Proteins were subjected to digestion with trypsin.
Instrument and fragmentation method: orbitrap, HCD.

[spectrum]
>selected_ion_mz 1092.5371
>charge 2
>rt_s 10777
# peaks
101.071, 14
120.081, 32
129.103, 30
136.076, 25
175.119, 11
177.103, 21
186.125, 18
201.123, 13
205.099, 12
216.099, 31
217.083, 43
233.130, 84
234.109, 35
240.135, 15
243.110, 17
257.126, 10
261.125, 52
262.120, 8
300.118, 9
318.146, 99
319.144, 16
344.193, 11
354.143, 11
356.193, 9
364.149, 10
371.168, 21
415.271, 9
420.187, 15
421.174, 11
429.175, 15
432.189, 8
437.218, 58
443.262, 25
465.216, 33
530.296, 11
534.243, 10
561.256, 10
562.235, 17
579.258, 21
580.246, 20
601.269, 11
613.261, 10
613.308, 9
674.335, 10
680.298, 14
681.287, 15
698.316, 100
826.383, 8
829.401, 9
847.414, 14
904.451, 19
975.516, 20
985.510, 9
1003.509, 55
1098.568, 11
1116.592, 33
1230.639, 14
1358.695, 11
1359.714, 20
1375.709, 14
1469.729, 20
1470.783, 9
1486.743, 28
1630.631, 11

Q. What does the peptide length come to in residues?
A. Peptide length = 21 residues.

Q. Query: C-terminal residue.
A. Threonine [T].

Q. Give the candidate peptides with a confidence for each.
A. GKGTVSTESGVLNQQPYGFNT
Probability: 99%

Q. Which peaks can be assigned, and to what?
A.
immonium Q	101.071
immonium F	120.081
immonium Y	136.076
internal GF-CO	177.103
b2	186.125
internal TV	201.123
internal GF	205.099
y2-H2O	216.099
y2-NH3	217.083
internal PY-CO	233.130
y2	234.109
internal NQ	243.110
internal QQ	257.126
internal PY	261.125
internal FN	262.120
internal PYG	318.146
internal GFN	319.144
b4	344.193
internal LNQ	356.193
y3-NH3	364.149
internal NQQ	371.168
a5	415.271
y4-H2O	420.187
y4-NH3	421.174
b5	443.262
internal PYGF	465.216
b6	530.296
internal PYGFN	579.258
y5	601.269
y6-NH3	681.287
y6	698.316
y7	826.383
b9-H2O	829.401
b9	847.414
a11	975.516
b11	1003.509
b12	1116.592
b13	1230.639
b14	1358.695
b15-NH3	1469.729
b15	1486.743

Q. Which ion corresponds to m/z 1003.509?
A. The peak at m/z 1003.509 belongs to b11, i.e. the first 11 residues (GKGTVSTESGV), charge 1+.